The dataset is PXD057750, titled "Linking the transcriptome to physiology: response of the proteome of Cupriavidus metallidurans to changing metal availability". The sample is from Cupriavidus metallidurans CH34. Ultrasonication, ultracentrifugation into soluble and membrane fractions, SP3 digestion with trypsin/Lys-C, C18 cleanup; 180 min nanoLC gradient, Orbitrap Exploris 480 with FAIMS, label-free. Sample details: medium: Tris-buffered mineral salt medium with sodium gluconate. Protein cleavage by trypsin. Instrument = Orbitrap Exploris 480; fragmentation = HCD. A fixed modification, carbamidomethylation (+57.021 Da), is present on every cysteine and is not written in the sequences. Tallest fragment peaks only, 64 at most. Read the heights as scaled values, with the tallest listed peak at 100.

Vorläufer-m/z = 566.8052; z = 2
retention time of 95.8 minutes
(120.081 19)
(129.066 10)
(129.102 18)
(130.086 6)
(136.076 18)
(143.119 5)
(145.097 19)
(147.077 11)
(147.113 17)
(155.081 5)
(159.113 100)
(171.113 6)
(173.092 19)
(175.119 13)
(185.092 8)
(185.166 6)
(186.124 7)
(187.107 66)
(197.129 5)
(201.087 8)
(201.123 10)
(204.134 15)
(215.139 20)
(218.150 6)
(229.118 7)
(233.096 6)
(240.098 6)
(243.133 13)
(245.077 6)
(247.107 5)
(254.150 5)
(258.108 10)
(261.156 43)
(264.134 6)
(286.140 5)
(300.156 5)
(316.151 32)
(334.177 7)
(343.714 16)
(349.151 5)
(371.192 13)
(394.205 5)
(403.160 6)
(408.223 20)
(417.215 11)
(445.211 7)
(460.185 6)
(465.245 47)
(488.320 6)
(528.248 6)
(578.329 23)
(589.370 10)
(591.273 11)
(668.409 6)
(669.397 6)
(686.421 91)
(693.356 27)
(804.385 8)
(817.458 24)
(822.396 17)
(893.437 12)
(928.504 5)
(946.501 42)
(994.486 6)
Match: SVEMPTTLVR, high
Elemental formula: C48H85N13O16S
Error: +0.0 ppm
Share of listed intensity explained: 50%
Bond coverage: 6 of 9
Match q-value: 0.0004
Species: Cupriavidus metallidurans
Specificity: one end was not made by the enzyme
Stretches of unproven order: S1-V2, T7-V9
Matched peaks:
a2 159.11
y1 175.12
b2 187.11
int. TL-H2O 197.13
int. VE-CO 201.12
int. TL 215.14
int. VE 229.12
int. PTT 300.16
b3 316.15
y6(2+) 343.71
y8-NH3(2+) 465.25
y4 488.32
y5 589.37
y6-H2O 668.41
y6-NH3 669.40
y6 686.42
y7 817.46
y8 946.50